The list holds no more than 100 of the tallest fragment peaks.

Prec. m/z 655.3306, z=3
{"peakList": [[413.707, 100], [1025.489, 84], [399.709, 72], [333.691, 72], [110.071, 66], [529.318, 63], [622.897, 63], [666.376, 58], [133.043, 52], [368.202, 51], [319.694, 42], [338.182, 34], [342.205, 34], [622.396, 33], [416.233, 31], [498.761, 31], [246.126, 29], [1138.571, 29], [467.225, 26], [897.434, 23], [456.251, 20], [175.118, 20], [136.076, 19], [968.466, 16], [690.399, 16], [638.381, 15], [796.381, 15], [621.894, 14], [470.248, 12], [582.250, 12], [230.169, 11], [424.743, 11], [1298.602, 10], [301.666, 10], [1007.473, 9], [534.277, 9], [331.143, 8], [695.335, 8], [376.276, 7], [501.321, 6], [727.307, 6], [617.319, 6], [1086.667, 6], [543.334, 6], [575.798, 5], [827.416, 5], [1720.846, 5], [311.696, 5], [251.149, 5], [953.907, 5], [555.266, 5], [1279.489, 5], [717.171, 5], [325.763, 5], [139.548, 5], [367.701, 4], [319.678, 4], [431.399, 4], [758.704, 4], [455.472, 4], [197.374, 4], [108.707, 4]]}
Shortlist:
#1 [+229.1629]-GELHC[+57.0215]IGATTLDEYR (prob. 99%)
Chemical formula: C81[13C]4H135N22[15N]O28S
Mass error: +1.4 ppm
Explained intensity: 63%
From protein: Chaperone protein ClpB (clpB, A0ABX6NDD3)
Residues: 311-325
Organism: Oceanidesulfovibrio marinus
Neutral mass: 1962.970 Da
Peak assignments:
110.071 → imm H
133.043 → imm C(cam)
136.076 → imm Y
175.118 → y(1)
230.169 → tag ion
251.149 → int(LH)
331.143 → int(C[+57.0215]IG)
333.691 → b(4)^2
338.182 → y(2)
413.707 → b(5)^2
416.233 → b(2)
467.225 → y(3)
470.248 → b(6)^2
498.761 → b(7)^2
501.321 → a(3)
529.318 → b(3)
534.277 → b(8)^2
575.798 → b(9)-H2O^2
582.250 → y(4)
638.381 → a(4)
666.376 → b(4)
695.335 → y(5)
796.381 → y(6)
897.434 → y(7)
968.466 → y(8)
1007.473 → y(9)-H2O
1025.489 → y(9)
1138.571 → y(10)
1298.602 → y(11)
Likely interfering peptide: [+229.1629]-LAEFYEEEGDHENR, 3+, precursor 656.31. Ions: b(3) 543.334, y(4) 555.266, b(4) 690.399, y(6) 727.307

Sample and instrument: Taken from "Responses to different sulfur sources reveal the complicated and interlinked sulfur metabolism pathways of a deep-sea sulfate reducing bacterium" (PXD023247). Sample species: Oceanidesulfovibrio marinus. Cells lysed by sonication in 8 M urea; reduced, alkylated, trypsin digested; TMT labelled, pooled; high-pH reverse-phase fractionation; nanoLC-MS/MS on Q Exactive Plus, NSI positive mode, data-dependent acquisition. Recorded for this sample: run type: fraction series; strain: CS1; material: cells. enzyme=trypsin. The fragmentation method was HCD, and the measurements were made on Q Exactive Plus.